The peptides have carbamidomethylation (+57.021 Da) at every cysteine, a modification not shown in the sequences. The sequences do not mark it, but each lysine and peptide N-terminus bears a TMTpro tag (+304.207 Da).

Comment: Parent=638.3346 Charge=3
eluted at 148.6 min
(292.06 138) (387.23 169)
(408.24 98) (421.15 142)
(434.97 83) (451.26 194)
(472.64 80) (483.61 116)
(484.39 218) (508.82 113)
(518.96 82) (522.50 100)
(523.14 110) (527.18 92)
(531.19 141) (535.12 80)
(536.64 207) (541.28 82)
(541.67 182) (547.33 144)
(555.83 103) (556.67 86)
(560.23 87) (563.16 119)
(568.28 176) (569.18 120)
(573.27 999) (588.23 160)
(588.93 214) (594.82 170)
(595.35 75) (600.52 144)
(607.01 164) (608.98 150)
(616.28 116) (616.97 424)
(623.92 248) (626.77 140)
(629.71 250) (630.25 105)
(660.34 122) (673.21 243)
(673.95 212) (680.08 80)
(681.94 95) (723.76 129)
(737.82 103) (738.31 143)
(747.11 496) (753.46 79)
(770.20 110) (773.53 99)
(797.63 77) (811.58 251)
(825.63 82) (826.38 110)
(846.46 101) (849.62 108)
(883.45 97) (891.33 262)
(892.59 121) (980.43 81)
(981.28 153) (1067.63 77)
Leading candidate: LLELCNQGLFECL
Conf.: fairly high, 90%
Theoretical neutral mass: 1911.9759 Da
Mass error: +3.2 ppm
Intensity explained: 25%
From protein: Large proline-rich protein BAG6 (Bag6, Q9Z1R2)
Protein's organism: Mus musculus
Observed mass: 1911.982 Da
Peptide ends: one end was not made by the enzyme
Stretches of unproven order: L1-E3, N6-Q7
Assigned peaks: y(2) (292.06); y(3) (421.15); y(4) (568.28); b(7)^2 (588.23); b(8)^2 (616.97); b(3) (660.34); y(6) (738.31); b(10)^2 (747.11); b(4) (773.53); b(11)^2 (811.58); b(12)^2 (891.33); y(8) (980.43)

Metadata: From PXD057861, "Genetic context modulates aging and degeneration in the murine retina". Source species: Mus musculus. Experimental condition: material: retina; mixed conditions: nine mouse strains at 4, 12 and 18 months, both sexes, plus pooled carrier channel. The peptides come from proteins digested with trypsin. Which instrument and fragmentation? Orbitrap Eclipse and CID. Fragment masses are of low resolution, good to about 0.5 m/z.